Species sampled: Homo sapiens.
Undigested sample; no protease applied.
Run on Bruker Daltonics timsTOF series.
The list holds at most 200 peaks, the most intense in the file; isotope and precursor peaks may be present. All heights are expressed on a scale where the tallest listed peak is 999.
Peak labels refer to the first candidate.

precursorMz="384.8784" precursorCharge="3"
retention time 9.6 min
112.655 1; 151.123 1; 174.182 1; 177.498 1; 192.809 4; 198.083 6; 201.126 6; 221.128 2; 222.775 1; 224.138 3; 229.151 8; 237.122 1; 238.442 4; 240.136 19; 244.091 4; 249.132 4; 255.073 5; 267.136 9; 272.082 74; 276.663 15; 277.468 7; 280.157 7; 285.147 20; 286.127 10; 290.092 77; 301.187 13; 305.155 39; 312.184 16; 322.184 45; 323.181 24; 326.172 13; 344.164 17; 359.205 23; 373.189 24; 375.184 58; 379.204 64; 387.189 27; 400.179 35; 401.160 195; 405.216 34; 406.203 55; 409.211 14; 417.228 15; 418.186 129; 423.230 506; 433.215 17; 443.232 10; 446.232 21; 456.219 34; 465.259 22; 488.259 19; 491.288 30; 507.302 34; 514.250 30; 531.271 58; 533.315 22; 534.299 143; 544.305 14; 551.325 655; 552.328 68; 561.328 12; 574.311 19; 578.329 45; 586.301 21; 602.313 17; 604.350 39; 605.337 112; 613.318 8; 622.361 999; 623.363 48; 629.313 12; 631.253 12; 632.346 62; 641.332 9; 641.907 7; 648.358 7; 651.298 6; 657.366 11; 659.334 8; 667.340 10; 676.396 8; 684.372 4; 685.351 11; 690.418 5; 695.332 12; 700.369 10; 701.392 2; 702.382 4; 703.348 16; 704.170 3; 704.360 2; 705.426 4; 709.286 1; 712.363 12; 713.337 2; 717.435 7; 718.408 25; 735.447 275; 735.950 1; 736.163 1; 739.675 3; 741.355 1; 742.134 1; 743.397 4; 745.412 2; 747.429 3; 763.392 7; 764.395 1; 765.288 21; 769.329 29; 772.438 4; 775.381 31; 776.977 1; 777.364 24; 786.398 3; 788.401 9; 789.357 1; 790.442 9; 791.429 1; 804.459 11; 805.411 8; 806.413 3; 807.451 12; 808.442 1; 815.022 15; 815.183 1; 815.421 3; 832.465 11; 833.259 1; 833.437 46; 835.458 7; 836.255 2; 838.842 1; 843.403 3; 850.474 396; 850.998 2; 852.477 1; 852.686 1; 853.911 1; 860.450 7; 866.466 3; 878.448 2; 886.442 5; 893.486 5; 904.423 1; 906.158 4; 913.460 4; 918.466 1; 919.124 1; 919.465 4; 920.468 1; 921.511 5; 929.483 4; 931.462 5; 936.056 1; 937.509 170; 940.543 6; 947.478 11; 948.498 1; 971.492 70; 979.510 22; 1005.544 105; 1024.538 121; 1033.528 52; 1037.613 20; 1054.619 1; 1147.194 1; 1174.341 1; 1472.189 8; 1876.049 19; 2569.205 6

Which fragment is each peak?
* 322.18 = y2 +FR
* 423.23 = y3 +T
* 551.33 = y4 +K
* 622.36 = y5 +A
* 735.45 = y6 +I
* 850.47 = y7 +D
* 937.51 = y8 +S
* 1024.54 = y9 +S
* 418.19 = b4
* 531.27 = b5 +I
* 602.31 = b6 +A
* 305.16 = y2-NH3
* 405.22 = y3-H2O
* 406.20 = y3-NH3
* 533.32 = y4-H2O
* 534.30 = y4-NH3
* 604.35 = y5-H2O
* 605.34 = y5-NH3
* 717.44 = y6-H2O
* 718.41 = y6-NH3
* 832.47 = y7-H2O
* 833.44 = y7-NH3
* 417.23 = y7-NH3++
* 285.15 = b3-H2O
* 400.18 = b4-H2O
* 401.16 = b4-NH3
* 514.25 = b5-NH3
* 574.31 = a6
* 379.20 = precursor-NH3+++
* 272.08 = int(SSD-H2O)
* 290.09 = int(SSD)
* 301.19 = int(AKT)
* 387.19 = int(SDIA)
* 552.33 = y4 isotope
* 623.36 = y5 isotope

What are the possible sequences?
1) KSSDIAKTFR (prob. 99%)

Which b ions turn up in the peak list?
b4, b5 and b6.

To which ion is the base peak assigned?
The ion y5 gives the peak at m/z 622.361; it corresponds to the last 5 residues (AKTFR), charge 1+.